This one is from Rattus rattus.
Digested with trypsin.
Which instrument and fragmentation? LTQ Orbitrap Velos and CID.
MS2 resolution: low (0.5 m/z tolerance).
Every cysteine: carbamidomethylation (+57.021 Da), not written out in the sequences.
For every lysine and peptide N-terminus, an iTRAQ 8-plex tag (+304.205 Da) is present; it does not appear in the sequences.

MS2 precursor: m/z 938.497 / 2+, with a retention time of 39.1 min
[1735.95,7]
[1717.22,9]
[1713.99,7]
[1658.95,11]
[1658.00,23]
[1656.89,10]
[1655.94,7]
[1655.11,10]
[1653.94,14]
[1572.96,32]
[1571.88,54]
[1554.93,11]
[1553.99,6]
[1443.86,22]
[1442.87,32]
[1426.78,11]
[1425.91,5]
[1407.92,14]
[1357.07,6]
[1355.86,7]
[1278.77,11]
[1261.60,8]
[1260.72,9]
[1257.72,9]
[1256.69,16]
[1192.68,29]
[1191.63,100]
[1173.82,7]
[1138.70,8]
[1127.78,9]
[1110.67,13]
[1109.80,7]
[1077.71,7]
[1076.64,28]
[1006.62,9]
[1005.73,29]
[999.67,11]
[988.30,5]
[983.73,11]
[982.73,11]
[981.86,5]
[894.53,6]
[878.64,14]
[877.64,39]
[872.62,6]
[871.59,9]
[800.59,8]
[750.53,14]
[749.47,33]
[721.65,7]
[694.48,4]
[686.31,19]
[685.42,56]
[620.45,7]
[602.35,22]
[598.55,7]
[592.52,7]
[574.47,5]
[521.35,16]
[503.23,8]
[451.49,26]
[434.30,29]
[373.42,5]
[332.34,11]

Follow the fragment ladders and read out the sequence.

The precursor is at m/z 938.497, its charge is 2+, and its neutral mass is 1874.979 Da.

y series, read from the C-terminus, beginning at water plus a proton (19.018):
y1 451.49: +432.47 = K(+304.21)
y2 598.55: +147.06 = F
y3 685.42: +86.87 = S
y4 800.59: +115.17 = D
y5 871.59: +71.00 = A
y6 999.67: +128.08 = Q
y7 1127.78: +128.11 = Q
y8 1256.69: +128.91 = E
y9 1355.86: +99.17 = V
y10 1442.87: +87.01 = S
The whole peptide (MH+) lies 433.12 above the last y ion, matching E with the terminal +304.21

b series, read from the N-terminus, beginning at a proton (1.007):
b1 434.30: +433.29 = E with the terminal +304.21
b2 521.35: +87.05 = S
b3 620.45: +99.10 = V
b4 749.47: +129.02 = E
b5 877.64: +128.17 = Q
b7 1076.64: +199.00 = perhaps A + Q (order unknown)
b8 1191.63: +114.99 = D
b9 1278.77: +87.14 = S
Subtract the last b ion from the whole peptide (MH+, less water): 579.21 = perhaps F + K(+304.21), or K(+304.21) + M(+15.99) (order unknown)

The assignment is ESVEQQADSFK, and calculation gives its mass as 1874.984 Da.

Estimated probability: 99%
Marked peaks: {"b1": 434.30, "y1": 451.49, "b2-H2O": 503.23, "b2": 521.35, "a3": 592.52, "y2": 598.55, "b3-H2O": 602.35, "b3": 620.45, "y3": 685.42, "y3 isotope": 686.31, "b4": 749.47, "b4 isotope": 750.53, "y4": 800.59, "y5": 871.59, "y5 isotope": 872.62, "b5": 877.64, "b5 isotope": 878.64, "y6": 999.67, "b7": 1076.64, "b7 isotope": 1077.71, "y7-H2O": 1109.80, "y7-NH3": 1110.67, "y7": 1127.78, "b8": 1191.63, "b8 isotope": 1192.68, "y8": 1256.69, "y8 isotope": 1257.72, "b9-H2O": 1260.72, "b9": 1278.77, "y9": 1355.86, "y10": 1442.87, "y10 isotope": 1443.86}